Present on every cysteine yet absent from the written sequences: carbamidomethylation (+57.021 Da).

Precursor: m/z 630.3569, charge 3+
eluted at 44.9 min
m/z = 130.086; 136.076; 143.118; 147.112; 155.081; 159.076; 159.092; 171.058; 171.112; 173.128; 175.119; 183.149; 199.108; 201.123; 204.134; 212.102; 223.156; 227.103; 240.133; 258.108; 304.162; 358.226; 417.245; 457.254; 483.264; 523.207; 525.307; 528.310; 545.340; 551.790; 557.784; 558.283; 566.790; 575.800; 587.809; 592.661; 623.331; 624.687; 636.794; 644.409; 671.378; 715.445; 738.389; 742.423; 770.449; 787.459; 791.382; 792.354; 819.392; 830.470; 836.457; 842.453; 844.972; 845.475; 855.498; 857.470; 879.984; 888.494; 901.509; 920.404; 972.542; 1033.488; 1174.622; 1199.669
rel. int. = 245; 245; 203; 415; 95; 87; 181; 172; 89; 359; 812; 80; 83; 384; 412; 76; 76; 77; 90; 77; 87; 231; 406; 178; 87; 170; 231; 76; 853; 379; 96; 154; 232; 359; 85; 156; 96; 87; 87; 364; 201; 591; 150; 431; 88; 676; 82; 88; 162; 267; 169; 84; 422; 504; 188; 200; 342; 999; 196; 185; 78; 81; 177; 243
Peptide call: LSDGIRKFAADAVKLER
Probability correct: 0.99
PTMs: none; Elemental formula: C83H141N25O25; Theoretical neutral mass: 1888.0530 Da; Error: -2.2 ppm; Observed mass: 1888.049 Da; Stretches of unproven order: G4-K7
Labelled peaks:
175.119  y1 +R
304.162  y2 +E
417.245  y3 +L
545.340  y4 +K
644.409  y5 +V
715.445  y6 +A
358.226  y6++
830.470  y7 +D
901.509  y8 +A
972.542  y9 +A
787.459  y14++
525.307  y14+++
844.972  y15++ +D
888.494  y16++ +S
592.661  y16+++
201.123  b2 +LS
770.449  b7
1174.622  b11
587.809  b11++
623.331  b12++ +A
528.310  y4-NH3
551.790  y10-NH3++
836.457  y15-NH3++
879.984  y16-NH3++
173.128  a2
624.687  parent-NH3+++
143.118  internal GI-CO
171.112  internal GI
258.108  internal AAD
845.475  y15++ M+1

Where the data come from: The origin of the sample is Homo sapiens. Conditions of this sample: clinical group: rheumatoid arthritis; material: CD14+ monocytes; method: LC-MS/MS Q Exactive. Proteins were subjected to digestion with trypsin. Tandem mass spectra were obtained by HCD.